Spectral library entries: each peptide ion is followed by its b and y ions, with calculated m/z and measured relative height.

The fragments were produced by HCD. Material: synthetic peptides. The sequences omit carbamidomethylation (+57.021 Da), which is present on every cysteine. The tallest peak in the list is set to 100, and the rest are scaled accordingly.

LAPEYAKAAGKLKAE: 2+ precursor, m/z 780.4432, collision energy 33
mass=148.060;height=3 [y1+] mass=185.128;height=8 [b2+] mass=219.098;height=3 [y2+] mass=282.181;height=2 [b3+] mass=347.193;height=20 [y3+] mass=411.224;height=4 [b4+] mass=458.285;height=2 [y9++] mass=460.277;height=7 [y4+] mass=550.809;height=2 [b11++] mass=574.287;height=4 [b5+]
mass=575.335;height=10 [y11++] mass=588.372;height=3 [y5+] mass=639.856;height=5 [y12++] mass=671.398;height=4 [b13++] mass=688.383;height=100 [y13++] mass=706.917;height=3 [b14++] mass=716.430;height=12 [y7+] mass=723.901;height=17 [y14++] mass=787.467;height=23 [y8+] mass=844.456;height=4 [b8+]
mass=915.562;height=17 [y9+] mass=986.599;height=16 [y10+] mass=1100.610;height=4 [b11+] mass=1149.663;height=12 [y11+] mass=1213.694;height=3 [b12+] mass=1278.705;height=6 [y12+] mass=1375.758;height=9 [y13+]

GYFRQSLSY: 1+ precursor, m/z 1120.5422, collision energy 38
mass=182.081;height=7 [y1+] mass=221.092;height=48 [b2+] mass=269.113;height=21 [y2+] mass=368.160;height=29 [b3+] mass=524.262;height=100 [b4+] mass=652.320;height=10 [b5+] mass=739.352;height=12 [b6+] mass=753.389;height=11 [y6+] mass=852.436;height=14 [b7+] mass=900.457;height=10 [y7+]
mass=939.468;height=25 [b8+]

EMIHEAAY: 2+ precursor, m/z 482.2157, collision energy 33
mass=182.081;height=100 [y1+] mass=253.118;height=12 [y2+] mass=261.090;height=4 [b2+] mass=356.160;height=1 [b6++] mass=511.233;height=11 [b4+] mass=590.257;height=3 [y5+] mass=640.276;height=15 [b5+] mass=703.341;height=2 [y6+] mass=711.313;height=20 [b6+] mass=782.350;height=9 [b7+]

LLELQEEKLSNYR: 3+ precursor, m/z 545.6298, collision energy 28
mass=227.175;height=15 [b2+] mass=356.218;height=4 [b3+] mass=452.225;height=1 [y3+] mass=455.243;height=1 [y7++] mass=519.764;height=2 [y8++] mass=539.257;height=7 [y4+] mass=583.794;height=8 [y9++] mass=640.336;height=23 [y10++] mass=652.341;height=6 [y5+] mass=704.857;height=100 [y11++]
mass=761.399;height=36 [y12++] mass=780.436;height=3 [y6+] mass=909.479;height=3 [y7+] mass=1038.521;height=3 [y8+] mass=1166.580;height=1 [y9+]

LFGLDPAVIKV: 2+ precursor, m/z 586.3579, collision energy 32
mass=118.086;height=1 [y1+] mass=246.181;height=26 [y2+] mass=261.160;height=32 [b2+] mass=313.715;height=2 [y6++] mass=318.181;height=29 [b3+] mass=359.265;height=15 [y3+] mass=431.265;height=1 [b4+] mass=458.334;height=5 [y4+] mass=529.816;height=3 [y10++] mass=546.292;height=5 [b5+]
mass=626.424;height=72 [y6+] mass=714.382;height=2 [b7+] mass=741.451;height=21 [y7+] mass=813.451;height=8 [b8+] mass=854.535;height=8 [y8+] mass=911.556;height=100 [y9+] mass=926.535;height=2 [b9+] mass=1058.625;height=22 [y10+]

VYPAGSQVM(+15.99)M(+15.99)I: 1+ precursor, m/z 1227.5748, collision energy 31
mass=263.139;height=8 [b2+] mass=279.137;height=26 [y2+] mass=426.173;height=51 [y3+] mass=488.250;height=6 [b5+] mass=525.241;height=20 [y4+] mass=703.341;height=25 [b7+] mass=797.353;height=6 [y7+] mass=802.409;height=26 [b8+] mass=868.390;height=6 [y8+] mass=949.445;height=8 [b9+]
mass=965.443;height=100 [y9+]

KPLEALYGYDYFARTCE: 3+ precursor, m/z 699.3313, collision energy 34
mass=148.060;height=32 [y1+] mass=226.155;height=6 [b2+] mass=308.091;height=15 [y2+] mass=339.239;height=9 [b3+] mass=392.176;height=6 [y6++] mass=409.139;height=9 [y3+] mass=468.282;height=9 [b4+] mass=539.319;height=15 [b5+] mass=565.240;height=29 [y4+] mass=636.277;height=100 [y5+]
mass=652.403;height=41 [b6+] mass=783.345;height=79 [y6+] mass=815.466;height=18 [b7+] mass=872.488;height=29 [b8+] mass=946.409;height=26 [y7+] mass=1035.551;height=6 [b9+] mass=1061.436;height=21 [y8+] mass=1150.578;height=18 [b10+]

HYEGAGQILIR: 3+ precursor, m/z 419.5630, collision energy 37
mass=175.119;height=100 [y1+] mass=279.619;height=3 [b5++] mass=288.203;height=37 [y2+] mass=301.130;height=46 [b2+] mass=401.287;height=80 [y3+] mass=430.172;height=8 [b3+] mass=487.194;height=32 [b4+] mass=514.371;height=45 [y4+] mass=558.231;height=19 [b5+] mass=615.252;height=12 [b6+]
mass=642.430;height=3 [y5+] mass=743.311;height=8 [b7+]

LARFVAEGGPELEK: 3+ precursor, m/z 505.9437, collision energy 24
mass=147.113;height=8 [y1+] mass=185.128;height=3 [b2+] mass=276.155;height=8 [y2+] mass=294.187;height=7 [b5++] mass=308.171;height=36 [y5++] mass=329.705;height=10 [b6++] mass=336.682;height=17 [y6++] mass=341.230;height=2 [b3+] mass=365.193;height=13 [y7++] mass=389.239;height=9 [y3+]
mass=394.227;height=13 [b7++] mass=422.737;height=7 [b8++] mass=429.714;height=4 [y8++] mass=451.248;height=4 [b9++] mass=465.232;height=4 [y9++] mass=488.298;height=5 [b4+] mass=518.282;height=5 [y4+] mass=564.296;height=2 [b11++] mass=587.366;height=38 [b5+] mass=615.335;height=34 [y5+]
mass=658.404;height=55 [b6+] mass=666.351;height=11 [y12++] mass=672.356;height=23 [y6+] mass=701.870;height=18 [y13++] mass=729.378;height=100 [y7+] mass=787.446;height=24 [b7+] mass=844.468;height=7 [b8+] mass=858.420;height=35 [y8+] mass=901.489;height=9 [b9+] mass=929.457;height=16 [y9+]

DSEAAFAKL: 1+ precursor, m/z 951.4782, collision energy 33
mass=203.066;height=12 [b2+] mass=260.197;height=59 [y2+] mass=331.234;height=37 [y3+] mass=332.109;height=39 [b3+] mass=403.146;height=83 [b4+] mass=474.183;height=100 [b5+] mass=478.302;height=33 [y4+] mass=549.340;height=14 [y5+] mass=620.377;height=9 [y6+] mass=621.251;height=30 [b6+]
mass=692.289;height=11 [b7+] mass=749.419;height=2 [y7+] mass=836.451;height=5 [y8+]

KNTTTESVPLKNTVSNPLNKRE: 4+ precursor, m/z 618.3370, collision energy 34
mass=148.060;height=4 [y1+] mass=243.145;height=15 [b2+] mass=273.653;height=2 [y4++] mass=304.162;height=12 [y2+] mass=338.169;height=2 [b6++] mass=344.193;height=10 [b3+] mass=378.722;height=78 [y6++] mass=381.685;height=5 [b7++] mass=431.219;height=2 [b8++] mass=432.257;height=16 [y3+]
mass=435.743;height=7 [y7++] mass=445.241;height=5 [b4+] mass=467.260;height=6 [y12+++] mass=479.259;height=9 [y8++] mass=504.955;height=1 [y13+++] mass=505.279;height=4 [b14+++] mass=528.793;height=4 [y9++] mass=537.306;height=30 [y14+++] mass=546.288;height=100 [b5+] mass=579.317;height=7 [y10++]
mass=600.335;height=2 [b11++] mass=636.339;height=27 [y11++] mass=642.349;height=4 [b18+++] mass=659.383;height=34 [y5+] mass=675.331;height=22 [b6+] mass=700.386;height=43 [y12++] mass=707.880;height=7 [b13++] mass=743.401;height=6 [y20+++] mass=756.436;height=90 [y6+] mass=756.928;height=17 [y13++]
mass=762.363;height=45 [b7+] mass=805.455;height=82 [y14++] mass=854.989;height=4 [y15++] mass=857.952;height=6 [b16++] mass=861.431;height=35 [b8+] mass=870.479;height=17 [y7+] mass=898.505;height=4 [y16++] mass=957.511;height=39 [y8+] mass=963.021;height=2 [b18++] mass=1013.550;height=5 [y18++]
mass=1056.580;height=10 [y9+] mass=1064.074;height=2 [y19++] mass=1071.568;height=6 [b10+] mass=1157.627;height=7 [y10+] mass=1271.670;height=10 [y11+] mass=1399.765;height=2 [y12+]

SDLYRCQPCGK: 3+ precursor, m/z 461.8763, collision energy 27
mass=147.113;height=3 [y1+] mass=203.066;height=18 [b2+] mass=204.134;height=5 [y2+] mass=231.112;height=2 [y4++] mass=316.150;height=3 [b3+] mass=364.165;height=3 [y3+] mass=453.208;height=15 [y7++] mass=461.218;height=29 [y4+] mass=534.739;height=64 [y8++] mass=591.281;height=100 [y9++]
mass=635.315;height=2 [b5+] mass=648.795;height=29 [y10++] mass=749.307;height=2 [y6+]

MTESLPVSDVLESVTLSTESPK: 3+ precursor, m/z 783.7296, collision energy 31
mass=147.113;height=35 [y1+] mass=233.095;height=49 [b2+] mass=244.166;height=74 [y2+] mass=331.198;height=71 [y3+] mass=449.170;height=30 [b4+] mass=562.254;height=41 [b5+] mass=648.320;height=69 [y6+] mass=761.404;height=31 [y7+] mass=862.452;height=100 [y8+] mass=960.434;height=40 [b9+]
mass=961.520;height=20 [y9+] mass=1048.552;height=45 [y10+] mass=1059.503;height=41 [b10+] mass=1177.595;height=24 [y11+]

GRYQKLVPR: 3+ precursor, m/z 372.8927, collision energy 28
mass=175.119;height=25 [y1+] mass=186.124;height=1 [y3++] mass=214.130;height=14 [b2+] mass=242.666;height=2 [y4++] mass=272.172;height=81 [y2+] mass=306.713;height=5 [y5++] mass=317.177;height=4 [b5++] mass=371.240;height=97 [y3+] mass=373.719;height=44 [b6++] mass=377.193;height=21 [b3+]
mass=423.253;height=10 [b7++] mass=452.274;height=1 [y7++] mass=484.324;height=100 [y4+] mass=505.252;height=47 [b4+] mass=612.419;height=11 [y5+] mass=633.347;height=46 [b5+] mass=746.431;height=5 [b6+]